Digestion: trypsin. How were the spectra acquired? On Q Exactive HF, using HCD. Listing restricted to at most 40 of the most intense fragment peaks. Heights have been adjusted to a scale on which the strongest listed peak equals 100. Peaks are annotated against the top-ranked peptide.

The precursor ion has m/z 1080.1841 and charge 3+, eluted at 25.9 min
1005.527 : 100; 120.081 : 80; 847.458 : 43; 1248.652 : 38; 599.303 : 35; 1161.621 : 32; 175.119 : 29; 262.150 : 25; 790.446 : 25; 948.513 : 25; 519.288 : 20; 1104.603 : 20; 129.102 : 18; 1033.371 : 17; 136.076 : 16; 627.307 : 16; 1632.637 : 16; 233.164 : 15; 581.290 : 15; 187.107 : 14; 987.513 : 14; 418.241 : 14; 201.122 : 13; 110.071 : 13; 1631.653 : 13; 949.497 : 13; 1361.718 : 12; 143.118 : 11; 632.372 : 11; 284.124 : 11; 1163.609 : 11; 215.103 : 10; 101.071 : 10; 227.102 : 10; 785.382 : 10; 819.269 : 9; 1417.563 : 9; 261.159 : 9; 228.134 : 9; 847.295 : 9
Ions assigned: y1 = 175.119, y2 = 262.150, y4 = 418.241, y5 = 519.288, y6 = 632.372, y8 = 790.446, y9 = 847.458, y10 = 948.513, y11 = 1005.527, y12 = 1104.603, y13 = 1161.621, y14 = 1248.652, y15 = 1361.718, b6 = 599.303, b7 = 785.382, b13 = 1417.563, b15 = 1631.653, y11-H2O = 987.513, b6-H2O = 581.290, int. VS = 187.107, int. IS = 201.122, int. DV = 215.103, int. PE = 227.102, int. FI-CO = 233.164, int. FI = 261.159, int. GPE = 284.124, imm. F = 120.081
Best candidate: TTGPEIWEDTDGDVDVFISGVGTGGTLTGVSR - 0.99
Mods: none; Mass error: -0.3 ppm; Intensity explained: 79%; Backbone bonds with an ion: 17 of 31; Order not shown by the fragments: T1-I6, E8-D13, V14-D15, V16-F17, G25-T26, G29-V30